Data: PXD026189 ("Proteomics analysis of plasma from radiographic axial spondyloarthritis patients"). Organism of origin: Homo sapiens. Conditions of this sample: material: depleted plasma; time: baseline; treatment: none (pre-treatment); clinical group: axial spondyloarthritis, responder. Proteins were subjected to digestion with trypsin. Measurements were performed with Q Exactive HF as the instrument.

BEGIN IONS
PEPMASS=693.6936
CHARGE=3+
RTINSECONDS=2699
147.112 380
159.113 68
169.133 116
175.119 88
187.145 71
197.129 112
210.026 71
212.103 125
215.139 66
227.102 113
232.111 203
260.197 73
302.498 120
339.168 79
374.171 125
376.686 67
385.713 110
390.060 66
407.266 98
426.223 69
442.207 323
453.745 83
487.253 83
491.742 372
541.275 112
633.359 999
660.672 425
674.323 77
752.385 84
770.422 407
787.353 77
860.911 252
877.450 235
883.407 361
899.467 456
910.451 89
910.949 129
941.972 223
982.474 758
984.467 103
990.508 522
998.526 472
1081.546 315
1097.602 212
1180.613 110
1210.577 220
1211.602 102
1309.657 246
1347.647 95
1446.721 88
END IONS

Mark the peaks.
y1 +K (147.112) | y2 +L (260.197) | y3 +F (407.266) | y5 +PE (633.359) | y6 +H (770.422) | y6(2+) (385.713) | y7 +E (899.467) | y8 +V (998.526) | y9 +V (1097.602) | y15(2+) (877.450) | y16(2+) +E (941.972) | y17(2+) +P (990.508) | y17(3+) (660.672) | b2 +VP (197.129) | b8(2+) (426.223) | b9 +M (982.474) | b9(2+) (491.742) | b10 +V (1081.546) | b10(2+) (541.275) | b11 +V (1180.613) | b12 +E (1309.657) | b13 +H (1446.721) | b16(2+) +PEF (910.451) | y10-NH3 (1211.602) | a2 (169.133) | int(PN) (212.103) | int(PE) (227.102) | int(PEF) (374.171) | int(PEFL) (487.253) | b16(2+) isotope (910.949)

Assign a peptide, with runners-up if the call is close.
VPEARPNSMVVEHPEFLK (confident, 99%)